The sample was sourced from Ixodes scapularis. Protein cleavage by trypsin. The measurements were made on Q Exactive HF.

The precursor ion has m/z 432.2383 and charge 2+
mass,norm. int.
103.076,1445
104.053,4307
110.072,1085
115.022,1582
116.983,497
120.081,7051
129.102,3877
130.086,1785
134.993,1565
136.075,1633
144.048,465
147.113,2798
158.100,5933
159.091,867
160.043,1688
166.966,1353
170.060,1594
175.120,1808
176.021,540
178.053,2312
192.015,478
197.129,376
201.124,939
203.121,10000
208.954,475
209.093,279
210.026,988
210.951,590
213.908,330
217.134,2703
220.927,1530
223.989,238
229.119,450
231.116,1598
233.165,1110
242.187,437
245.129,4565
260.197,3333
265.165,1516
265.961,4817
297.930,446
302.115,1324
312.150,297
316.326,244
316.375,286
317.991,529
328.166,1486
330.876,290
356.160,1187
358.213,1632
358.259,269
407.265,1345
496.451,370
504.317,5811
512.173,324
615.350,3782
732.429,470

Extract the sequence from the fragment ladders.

The precursor ion (m/z 432.2383, charge 2+) has a neutral mass of 862.462 Da.

y-ion ladder, read starting at the C-terminus, from H2O plus a proton (19.018):
y1 147.113: +128.095 = K
y2 260.197: +113.084 = L/I
y3 407.265: +147.068 = F
y4 504.317: +97.052 = P
y6 732.429: +228.112 = a gap that may be D + L/I, or E + V, or M + P (this step gives no order)
Going from the last y ion to the whole peptide (MH+): 131.04 = M

Result: M[228.112 Da]PFLK, incomplete where a mass is shown. I and L are not distinguished.

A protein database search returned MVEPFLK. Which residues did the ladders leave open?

VE weighs 228.111, for the gap of 228.112.
Whole peptide: calculated 862.462 Da, measured 862.462.

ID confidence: almost certain
Peak assignments:
* 203.121 = a2
* 120.081 = F immonium
* 504.317 = y4
* 245.129 = int PF
* 104.053 = M immonium
* 129.102 = y1-H2O
* 615.350 = y5-H2O
* 260.197 = y2
* 147.113 = y1
* 217.134 = int PF-CO
* 130.086 = y1-NH3
* 358.213 = int PFL
* 231.116 = b2
* 407.265 = y3
* 201.124 = int VE-CO
* 732.429 = y6
* 229.119 = int VE
* 242.187 = y2-H2O